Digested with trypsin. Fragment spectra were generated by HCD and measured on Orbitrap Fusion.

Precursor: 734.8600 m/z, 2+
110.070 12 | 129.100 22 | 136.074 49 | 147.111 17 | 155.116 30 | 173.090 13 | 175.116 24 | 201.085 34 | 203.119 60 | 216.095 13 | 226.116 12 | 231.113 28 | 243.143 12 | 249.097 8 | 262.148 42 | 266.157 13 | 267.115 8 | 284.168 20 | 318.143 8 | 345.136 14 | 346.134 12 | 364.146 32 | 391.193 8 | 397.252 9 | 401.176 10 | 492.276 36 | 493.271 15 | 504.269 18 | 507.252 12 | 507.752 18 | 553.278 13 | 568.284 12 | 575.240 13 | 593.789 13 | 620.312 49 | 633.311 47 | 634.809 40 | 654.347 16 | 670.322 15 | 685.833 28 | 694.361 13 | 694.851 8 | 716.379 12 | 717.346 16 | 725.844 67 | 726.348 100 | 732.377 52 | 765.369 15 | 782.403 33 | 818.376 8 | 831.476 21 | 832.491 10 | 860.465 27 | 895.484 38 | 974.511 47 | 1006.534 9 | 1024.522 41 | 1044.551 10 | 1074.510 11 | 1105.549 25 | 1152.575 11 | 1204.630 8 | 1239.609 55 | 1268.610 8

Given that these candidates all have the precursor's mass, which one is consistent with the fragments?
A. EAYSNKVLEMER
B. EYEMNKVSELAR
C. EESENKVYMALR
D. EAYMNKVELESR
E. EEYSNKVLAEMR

D, sequence EAYMNKVELESR.

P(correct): 99%
Peak identities:
  175.116 y1
  262.148 y2
  504.269 y4
  633.311 y5
  732.377 y6
  860.465 y7
  974.511 y8
  1105.549 y9
  553.278 y9++
  1268.610 y10
  634.809 y10++
  670.322 y11++
  201.085 b2
  364.146 b3
  346.134 b3-H2O
  818.376 b7-H2O
  173.090 a2
  725.844 precursor-H2O++
  243.143 internal-NK
  136.074 immonium Y
  726.348 precursor-H2O++ iso1